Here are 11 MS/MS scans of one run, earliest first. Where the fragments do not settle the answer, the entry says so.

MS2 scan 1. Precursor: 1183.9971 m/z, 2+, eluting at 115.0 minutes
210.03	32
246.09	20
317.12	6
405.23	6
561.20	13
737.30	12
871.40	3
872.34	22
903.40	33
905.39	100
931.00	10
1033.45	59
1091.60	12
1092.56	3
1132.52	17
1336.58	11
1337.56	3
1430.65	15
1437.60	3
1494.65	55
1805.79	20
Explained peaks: y3 +VMR at 405.23 | y6 +C[Carbamidomethyl]GD at 737.30 | y8 +PA at 905.39 | y10 +GA at 1033.45 | y11 +V at 1132.52 | y13 +GM[Oxidation] at 1336.58 | y15 +GT at 1494.65 | y18 +PDV at 1805.79 | y18^2+ at 903.40 | b2 +MN at 246.09 | b3 +A at 317.12 | b5 +ED at 561.20 | b8 +PDV at 872.34 | y15-CH4SO at 1430.65 | y18-CH4SO^2+ at 871.40
Candidates, best first:
1. MNAEDPDVGTGM[Oxidation]VGAPAC[Carbamidomethyl]GDVMR as its M+1 isotope (good)
Matched intensity: 86%; Bonds covered: 10 of 22; Observed mass: 2365.980 Da (M+1 peak)

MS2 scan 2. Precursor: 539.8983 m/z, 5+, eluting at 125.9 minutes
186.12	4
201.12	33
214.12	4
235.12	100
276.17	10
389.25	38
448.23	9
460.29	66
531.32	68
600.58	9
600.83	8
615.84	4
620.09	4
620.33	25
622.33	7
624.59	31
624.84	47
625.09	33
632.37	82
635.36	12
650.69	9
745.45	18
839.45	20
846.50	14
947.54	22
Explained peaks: y2 +TR at 276.17 | y3 +L at 389.25 | y4 +A at 460.29 | y5 +A at 531.32 | y6 +T at 632.37 | y7 +L at 745.45 | y8 +T at 846.50 | y9 +T at 947.54 | y12^2+ +HGK at 635.36 | y16^2+ at 839.45 | b2 +SL at 201.12 | y3-H2O^2+ at 186.12 | int(VN) at 214.12 | int(PH) at 235.12 | int(PHVN) at 448.23
Candidates, best first:
1. SLPHVNVGTIGHVDHGKTTLTAALTR (good)
Precursor mass error: -0.5 ppm; Matched intensity: 74%; Bonds covered: 11 of 25; Observed mass: 2694.455 Da

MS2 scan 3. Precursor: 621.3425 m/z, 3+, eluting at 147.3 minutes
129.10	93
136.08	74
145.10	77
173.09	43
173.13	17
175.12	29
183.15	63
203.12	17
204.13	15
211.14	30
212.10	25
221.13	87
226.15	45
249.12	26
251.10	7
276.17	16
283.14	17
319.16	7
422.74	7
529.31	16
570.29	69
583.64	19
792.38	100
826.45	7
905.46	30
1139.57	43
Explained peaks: y1 +R at 175.12 | y2 +T at 276.17 | y8 at 792.38 | y9 +I at 905.46 | y11 +PH at 1139.57 | y11^2+ at 570.29 | y16^2+ at 826.45 | y17^3+ +P at 583.64 | b2 +LP at 211.14 | a2 at 183.15 | int(PNA) at 283.14
Candidates, best first:
1. LPNALTLPHIGSATAETR (good)
Precursor mass error: -0.0 ppm; Matched intensity: 43%; Bonds covered: 7 of 17; Observed mass: 1861.006 Da

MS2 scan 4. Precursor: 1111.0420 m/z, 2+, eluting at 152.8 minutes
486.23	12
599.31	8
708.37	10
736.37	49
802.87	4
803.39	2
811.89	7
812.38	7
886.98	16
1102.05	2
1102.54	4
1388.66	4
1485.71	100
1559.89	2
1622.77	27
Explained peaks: y13 at 1388.66 | y14 +P at 1485.71 | y15 +H at 1622.77 | y15^2+ at 811.89 | b6 at 486.23 | b7 +I at 599.31 | b8 +H at 736.37 | a8 at 708.37
Candidates, best first:
1. ASGAQAIHPGYGFLSENAGFAR (tentative)
Observed mass: 2220.069 Da

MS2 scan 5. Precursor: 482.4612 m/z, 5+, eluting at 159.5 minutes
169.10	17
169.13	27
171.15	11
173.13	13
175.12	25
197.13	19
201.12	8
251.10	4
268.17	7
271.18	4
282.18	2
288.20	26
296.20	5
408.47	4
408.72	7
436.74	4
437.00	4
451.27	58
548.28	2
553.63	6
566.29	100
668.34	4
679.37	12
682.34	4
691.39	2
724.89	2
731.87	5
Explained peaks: y1 +R at 175.12 | y2 +I at 288.20 | y3 +Y at 451.27 | y4 +D at 566.29 | y5 +L at 679.37 | b2 +AP at 169.10 | b3 +V at 268.17 | y2-NH3 at 271.18 | y4-H2O at 548.28 | int(PV-CO) at 169.13 | int(VT-CO) at 173.13 | int(PV) at 197.13 | int(VT) at 201.12 | int(PVV) at 296.20
Candidates, best first:
1. APVVTVMGHVDHGKTSLLDYIR (good)
Precursor mass error: +0.6 ppm; Matched intensity: 85%; Bonds covered: 7 of 21; Observed mass: 2407.270 Da

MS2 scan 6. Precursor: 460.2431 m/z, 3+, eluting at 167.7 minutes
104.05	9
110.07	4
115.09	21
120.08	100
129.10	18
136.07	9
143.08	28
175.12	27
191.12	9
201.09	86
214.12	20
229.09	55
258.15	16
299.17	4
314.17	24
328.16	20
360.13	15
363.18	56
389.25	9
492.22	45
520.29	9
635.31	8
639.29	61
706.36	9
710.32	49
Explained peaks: y1 +R at 175.12 | y3 +GM at 363.18 | y4 +E at 492.22 | y5 +F at 639.29 | y6 +A at 710.32 | b2 +AA at 143.08 | b4 +VG at 299.17 | a2 at 115.09 | immonium M at 104.05 | immonium F at 120.08
Candidates, best first:
1. AAVGVASLAFEGMR (firm)
Precursor mass error: +0.0 ppm; Matched intensity: 56%; Bonds covered: 7 of 13; Observed mass: 1377.707 Da
Probable second peptide in the scan: SMQDPLADMLTR, charge 3, m/z 459.89; its peaks: y3 at 389.25 | y4 at 520.29 | y5 at 635.31 | y6 at 706.36

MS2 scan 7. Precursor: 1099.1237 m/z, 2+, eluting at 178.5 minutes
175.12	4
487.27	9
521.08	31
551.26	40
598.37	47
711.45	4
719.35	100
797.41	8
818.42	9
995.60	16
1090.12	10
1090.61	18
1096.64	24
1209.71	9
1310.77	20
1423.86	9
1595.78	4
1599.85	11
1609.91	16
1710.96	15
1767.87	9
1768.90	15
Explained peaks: y1 +R at 175.12 | y6 at 598.37 | y7 +L at 711.45 | y10 +GQV at 995.60 | y11 +T at 1096.64 | y12 +L at 1209.71 | y13 +T at 1310.77 | y14 +L at 1423.86 | y16 +GE at 1609.91 | y17 +T at 1710.96 | b5 at 487.27 | b16 at 1599.85 | prec-H2O^2+ at 1090.12 | prec-NH3^2+ at 1090.61
Candidates, best first:
1. KGVAMTGELTLTGQVLPIGGVR (good)
Precursor mass error: +1.3 ppm; Matched intensity: 49%; Bonds covered: 10 of 21; Observed mass: 2196.233 Da

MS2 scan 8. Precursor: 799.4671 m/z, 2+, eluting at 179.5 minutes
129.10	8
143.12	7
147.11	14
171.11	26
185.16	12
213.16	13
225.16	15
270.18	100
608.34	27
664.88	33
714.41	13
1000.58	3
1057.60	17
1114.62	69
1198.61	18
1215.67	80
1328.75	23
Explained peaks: y1 +K at 147.11 | y9 at 1000.58 | y10 +G at 1057.60 | y11 +G at 1114.62 | y12 +T at 1215.67 | y12^2+ at 608.34 | y13 +L at 1328.75 | y13^2+ at 664.88 | y14^2+ +V at 714.41 | b2 +GL at 171.11 | b3 +V at 270.18 | y1-H2O at 129.10 | a2 at 143.12 | int(LV-CO) at 185.16 | int(LV) at 213.16
Candidates, best first:
1. GLVLTGGGALLRDLDK (good)
Precursor mass error: -0.2 ppm; Matched intensity: 93%; Bonds covered: 7 of 15; Observed mass: 1596.920 Da

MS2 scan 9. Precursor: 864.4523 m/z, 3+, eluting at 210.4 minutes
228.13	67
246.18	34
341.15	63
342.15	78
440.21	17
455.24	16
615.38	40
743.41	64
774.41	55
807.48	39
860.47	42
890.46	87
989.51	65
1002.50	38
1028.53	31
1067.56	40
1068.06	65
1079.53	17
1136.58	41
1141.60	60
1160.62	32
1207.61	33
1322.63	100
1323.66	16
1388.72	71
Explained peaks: y2 +VK at 246.18 | y6 at 615.38 | y8 +NM at 860.47 | y9 +E at 989.51 | y10 +F at 1136.58 | y11 +A at 1207.61 | y12 +D at 1322.63 | y19^2+ at 1067.56 | y21^2+ +SV at 1160.62 | b10 at 1028.53 | b11 +L at 1141.60 | b4-H2O at 341.15 | b5-H2O at 440.21 | y19^2+ iso1 at 1068.06
Candidates, best first:
1. DGVSVAKEIELKDAFENMGAQLVK (good)
Precursor mass error: +1.5 ppm; Matched intensity: 55%; Bonds covered: 11 of 23; Observed mass: 2590.335 Da

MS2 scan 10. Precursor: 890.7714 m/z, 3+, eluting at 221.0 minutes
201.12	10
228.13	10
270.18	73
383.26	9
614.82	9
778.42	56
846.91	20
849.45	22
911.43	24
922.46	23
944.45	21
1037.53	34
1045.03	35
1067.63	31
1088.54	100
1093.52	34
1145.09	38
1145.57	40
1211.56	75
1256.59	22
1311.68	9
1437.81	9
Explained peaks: y7 at 778.42 | y8 +A at 849.45 | y10 +DE at 1093.52 | y11 +Y at 1256.59 | y18^2+ at 1037.53 | b10^2+ at 614.82 | b13^2+ +WYD at 846.91 | b14^2+ +E at 911.43 | b20-NH3^2+ at 1211.56 | int(QV) at 228.13
Candidates, best first:
1. [Gln->pyro-Glu]-QLWWGHRIPAWYDEAGQVYVGR (good)
Precursor mass error: -0.2 ppm; Matched intensity: 43%; Bonds covered: 7 of 21; Observed mass: 2669.292 Da

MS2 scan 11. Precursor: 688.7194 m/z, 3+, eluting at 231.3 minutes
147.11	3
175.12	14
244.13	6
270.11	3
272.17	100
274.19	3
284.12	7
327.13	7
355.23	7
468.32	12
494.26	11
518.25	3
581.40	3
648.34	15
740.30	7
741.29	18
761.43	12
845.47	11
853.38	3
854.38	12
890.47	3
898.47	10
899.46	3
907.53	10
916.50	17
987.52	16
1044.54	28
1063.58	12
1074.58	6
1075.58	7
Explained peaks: y1 +K at 147.11 | y6 at 648.34 | y7 +I at 761.43 | y8 +E at 890.47 | y9 +P at 987.52 | y9^2+ at 494.26 | y10 +G at 1044.54 | b3 +QIL at 355.23 | b4 +I at 468.32 | b5 +L at 581.40 | b9 at 907.53 | int(PGD) at 270.11 | int(GPE) at 284.12 | int(PGDG) at 327.13
Candidates, best first:
1. QILILPGDGIGPEIMAEAVK (firm)
Precursor mass error: +1.3 ppm; Matched intensity: 37%; Bonds covered: 10 of 19; Observed mass: 2063.136 Da

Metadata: The sample was sourced from Pseudomonas putida KT2440. The proteins were cleaved with trypsin. Instrument used: LTQ Orbitrap XL.